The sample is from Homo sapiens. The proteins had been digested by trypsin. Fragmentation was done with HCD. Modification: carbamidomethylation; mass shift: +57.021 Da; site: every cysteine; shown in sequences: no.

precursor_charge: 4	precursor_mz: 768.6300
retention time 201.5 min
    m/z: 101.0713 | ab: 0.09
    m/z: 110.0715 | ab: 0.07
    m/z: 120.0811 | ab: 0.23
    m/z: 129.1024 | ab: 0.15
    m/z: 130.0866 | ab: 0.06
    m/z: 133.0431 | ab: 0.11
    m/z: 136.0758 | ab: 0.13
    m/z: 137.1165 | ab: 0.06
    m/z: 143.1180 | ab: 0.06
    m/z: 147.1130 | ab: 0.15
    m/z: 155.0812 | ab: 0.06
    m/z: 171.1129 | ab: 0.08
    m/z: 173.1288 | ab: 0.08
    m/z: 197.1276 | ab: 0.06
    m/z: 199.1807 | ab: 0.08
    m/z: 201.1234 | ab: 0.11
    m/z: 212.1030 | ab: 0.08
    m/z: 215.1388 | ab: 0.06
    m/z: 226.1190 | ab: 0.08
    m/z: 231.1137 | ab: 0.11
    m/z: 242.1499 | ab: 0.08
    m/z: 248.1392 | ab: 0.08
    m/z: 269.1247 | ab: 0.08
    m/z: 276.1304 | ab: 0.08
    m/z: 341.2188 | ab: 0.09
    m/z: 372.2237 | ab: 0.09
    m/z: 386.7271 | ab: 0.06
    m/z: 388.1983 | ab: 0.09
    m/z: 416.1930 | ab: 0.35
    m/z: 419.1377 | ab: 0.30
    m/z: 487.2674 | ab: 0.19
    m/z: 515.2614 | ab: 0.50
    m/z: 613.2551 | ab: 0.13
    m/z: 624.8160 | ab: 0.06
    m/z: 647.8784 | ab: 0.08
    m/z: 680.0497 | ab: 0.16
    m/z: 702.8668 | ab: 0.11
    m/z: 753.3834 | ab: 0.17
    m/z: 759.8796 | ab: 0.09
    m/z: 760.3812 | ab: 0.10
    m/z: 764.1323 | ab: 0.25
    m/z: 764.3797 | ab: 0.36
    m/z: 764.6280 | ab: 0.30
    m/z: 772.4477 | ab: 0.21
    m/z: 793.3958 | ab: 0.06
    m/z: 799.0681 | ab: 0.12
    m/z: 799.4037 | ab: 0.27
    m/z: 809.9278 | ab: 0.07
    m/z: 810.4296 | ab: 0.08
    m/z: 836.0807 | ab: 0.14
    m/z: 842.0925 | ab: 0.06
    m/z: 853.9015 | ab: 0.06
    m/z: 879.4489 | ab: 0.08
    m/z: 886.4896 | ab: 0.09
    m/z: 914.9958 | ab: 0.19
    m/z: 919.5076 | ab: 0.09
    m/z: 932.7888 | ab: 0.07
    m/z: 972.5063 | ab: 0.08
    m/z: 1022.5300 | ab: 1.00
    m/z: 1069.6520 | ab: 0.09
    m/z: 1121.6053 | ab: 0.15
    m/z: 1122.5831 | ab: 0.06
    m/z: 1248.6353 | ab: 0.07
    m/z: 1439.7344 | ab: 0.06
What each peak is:
  101.07 a1
  110.07 H immonium
  120.08 F immonium
  129.10 y1-H2O
  130.09 y1-NH3
  133.04 C(cam) immonium
  147.11 y1
  248.14 a2
  276.13 b2
  372.22 y3
  386.73 y6(2+)
  419.14 b3-NH3
  613.26 b10-H2O(2+)
  624.82 y11(2+)
  702.87 y13(2+)
  753.38 y14(2+)
  764.13 precursor-H2O(4+)
  764.38 precursor-NH3(4+)
  764.63 precursor-NH3(4+) M+1
  772.45 y6
  799.07 y22(3+)
  799.40 y22(3+) M+1
  809.93 y15(2+)
  810.43 y15(2+) M+1
  853.90 b15-H2O(2+)
  879.45 y24(3+)
  886.49 y7
  915.00 y17(2+)
  932.79 y25(3+)
  972.51 y18(2+)
  1248.64 y11
Plausible peptides:
  QFCLQN(+0.98)AQHDPLLTGVSSSTNPFRPQK 40%
  QFCLQ(+0.98)NAQHDPLLTGVSSSTNPFRPQK 20%
  QFCLQNAQ(+0.98)HDPLLTGVSSSTNPFRPQK 20%
  Q(+0.98)FCLQNAQHDPLLTGVSSSTNPFRPQK 15%
Measured neutral mass: 3070.491 Da